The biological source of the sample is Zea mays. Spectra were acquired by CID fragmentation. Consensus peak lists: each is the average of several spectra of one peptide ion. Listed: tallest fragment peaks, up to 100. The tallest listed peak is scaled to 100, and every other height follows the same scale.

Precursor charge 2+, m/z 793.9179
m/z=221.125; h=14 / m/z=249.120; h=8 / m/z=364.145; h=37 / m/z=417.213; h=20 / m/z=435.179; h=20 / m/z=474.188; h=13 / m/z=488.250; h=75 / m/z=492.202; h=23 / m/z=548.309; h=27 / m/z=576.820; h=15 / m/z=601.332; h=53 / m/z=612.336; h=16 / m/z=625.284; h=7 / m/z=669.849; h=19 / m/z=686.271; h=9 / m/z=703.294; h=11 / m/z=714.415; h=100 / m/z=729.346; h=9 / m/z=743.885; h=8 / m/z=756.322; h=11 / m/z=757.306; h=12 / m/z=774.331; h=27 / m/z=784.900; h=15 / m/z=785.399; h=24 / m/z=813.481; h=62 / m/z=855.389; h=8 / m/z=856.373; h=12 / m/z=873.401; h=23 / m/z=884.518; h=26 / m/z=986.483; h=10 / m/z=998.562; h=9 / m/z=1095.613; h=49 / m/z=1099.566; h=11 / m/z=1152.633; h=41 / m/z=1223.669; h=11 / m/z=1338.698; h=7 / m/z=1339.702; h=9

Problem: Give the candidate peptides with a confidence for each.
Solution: TFDAGPNAVLIAQNR (0.99)

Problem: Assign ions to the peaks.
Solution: 221.125 -> a2, 249.120 -> b2, 364.145 -> b3, 417.213 -> y3, 435.179 -> b4, 474.188 -> b5-H2O, 488.250 -> y4, 492.202 -> b5, 548.309 -> y10(2+), 576.820 -> y11(2+), 601.332 -> y5, 612.336 -> y12(2+), 669.849 -> y13(2+), 686.271 -> b7-NH3, 703.294 -> b7, 714.415 -> y6, 756.322 -> b8-H2O, 757.306 -> b8-NH3, 774.331 -> b8, 784.900 -> p-H2O(2+), 785.399 -> p-NH3(2+), 813.481 -> y7, 855.389 -> b9-H2O, 856.373 -> b9-NH3, 873.401 -> b9, 884.518 -> y8, 986.483 -> b10, 998.562 -> y9, 1095.613 -> y10, 1099.566 -> b11, 1152.633 -> y11, 1223.669 -> y12, 1338.698 -> y13, 1339.702 -> y13 iso1